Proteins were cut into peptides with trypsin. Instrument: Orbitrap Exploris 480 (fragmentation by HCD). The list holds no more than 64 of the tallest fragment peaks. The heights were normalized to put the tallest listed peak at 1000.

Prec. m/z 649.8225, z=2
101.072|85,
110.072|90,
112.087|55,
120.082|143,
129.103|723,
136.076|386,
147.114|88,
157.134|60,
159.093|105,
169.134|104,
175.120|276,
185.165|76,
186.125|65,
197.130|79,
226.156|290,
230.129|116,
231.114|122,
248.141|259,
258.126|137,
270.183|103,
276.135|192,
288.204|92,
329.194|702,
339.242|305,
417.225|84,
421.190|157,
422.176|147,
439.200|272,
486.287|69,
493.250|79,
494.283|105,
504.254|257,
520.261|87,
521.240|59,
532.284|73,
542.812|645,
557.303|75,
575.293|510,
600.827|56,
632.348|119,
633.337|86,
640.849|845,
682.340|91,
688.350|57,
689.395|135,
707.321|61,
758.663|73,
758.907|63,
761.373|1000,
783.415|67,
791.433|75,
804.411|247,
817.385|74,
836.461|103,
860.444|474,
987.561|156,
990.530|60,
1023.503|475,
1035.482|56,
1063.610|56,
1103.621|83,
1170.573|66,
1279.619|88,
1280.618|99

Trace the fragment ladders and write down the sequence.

The precursor ion at m/z 649.8225 carries charge 2+, so its neutral mass is 1297.630 Da.

y series read C-terminus first; origin at water plus a proton (19.018):
y1 175.120: +156.102 = R
y? 417.225: +242.105 = a gap (could be N + Q, in either order)
y? 504.254: +87.029 = S
y? 575.293: +71.039 = A
y? 761.373: +186.080 = W
y? 860.444: +99.071 = V
y? 1023.503: +163.059 = Y
y? 1170.573: +147.070 = F
Interval from the last y ion to the full peptide (MH+): 128.06 = Q

b series (read from the N-terminus; start 1.007, a proton):
b2 276.135: +275.128 = a gap (could be F + Q, or K + M(+15.99), in either order)
b3 439.200: +163.065 = Y

So far the sequence reads QFYVWAS[gap 242.105]R, with masses in place of the unread parts.

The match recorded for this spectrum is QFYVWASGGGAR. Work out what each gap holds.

242.105: GGGA, 242.102 by calculation
The whole peptide comes to 1297.620 Da, against 1297.630 measured.

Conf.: 0.99
Ions assigned: a1 = 101.072 | imm R-NH3 = 112.087 | imm F = 120.082 | imm Y = 136.076 | imm W = 159.093 | y1 = 175.120 | a2 = 248.141 | b2-H2O = 258.126 | b2 = 276.135 | y5 = 417.225 | b3-H2O = 421.190 | b3-NH3 = 422.176 | b3 = 439.200 | y6 = 504.254 | b4-H2O = 520.261 | b4-NH3 = 521.240 | y7 = 575.293 | b5-NH3 = 707.321 | y8 = 761.373 | y9 = 860.444 | y10 = 1023.503 | b10-H2O = 1035.482 | y11 = 1170.573
Further peaks fit a co-eluting peptide: PKIPFGPTYKEMLDPGR, 3+, precursor 649.35. Ions: b2 = 226.156 | y3 = 329.194 | b3 = 339.242 | y5 = 557.303 | y6 = 688.350